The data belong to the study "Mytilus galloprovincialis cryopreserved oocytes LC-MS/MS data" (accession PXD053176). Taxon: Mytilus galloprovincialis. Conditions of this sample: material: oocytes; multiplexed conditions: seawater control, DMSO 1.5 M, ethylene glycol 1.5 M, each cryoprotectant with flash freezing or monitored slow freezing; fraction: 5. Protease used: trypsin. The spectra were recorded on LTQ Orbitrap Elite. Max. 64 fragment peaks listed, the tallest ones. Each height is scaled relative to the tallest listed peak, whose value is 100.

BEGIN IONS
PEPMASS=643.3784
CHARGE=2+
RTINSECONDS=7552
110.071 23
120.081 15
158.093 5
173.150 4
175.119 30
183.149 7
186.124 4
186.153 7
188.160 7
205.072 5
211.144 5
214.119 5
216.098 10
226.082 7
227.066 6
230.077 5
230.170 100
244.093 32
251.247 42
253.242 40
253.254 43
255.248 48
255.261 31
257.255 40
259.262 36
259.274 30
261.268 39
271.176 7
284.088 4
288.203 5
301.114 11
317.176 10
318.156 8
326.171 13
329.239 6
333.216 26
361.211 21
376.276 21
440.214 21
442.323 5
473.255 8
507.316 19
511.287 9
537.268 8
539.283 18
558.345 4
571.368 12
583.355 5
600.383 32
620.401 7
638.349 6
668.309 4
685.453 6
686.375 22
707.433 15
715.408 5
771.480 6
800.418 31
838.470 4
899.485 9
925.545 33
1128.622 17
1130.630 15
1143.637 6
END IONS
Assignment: [TMT6plex]-MPLDNVVLR [confident]
Molecular formula: C54[13C]4H101N14[15N]O15S; Calculated monoisotopic mass: 1284.7427 Da; Precursor mass error: -0.3 ppm; Matched intensity: 36%; Measured neutral mass: 1284.742 Da
Marked peaks:
  158.093 y1-NH3
  175.119 y1
  230.170 tag ion
  271.176 y2-NH3
  288.203 y2
  326.171 internal PLD
  333.216 a1
  361.211 b1
  440.214 internal PLDN
  539.283 internal PLDNV
  583.355 y5-NH3
  600.383 y5
  638.349 internal PLDNVV
  686.375 b4
  715.408 y6
  800.418 b5
  899.485 b6
  925.545 y8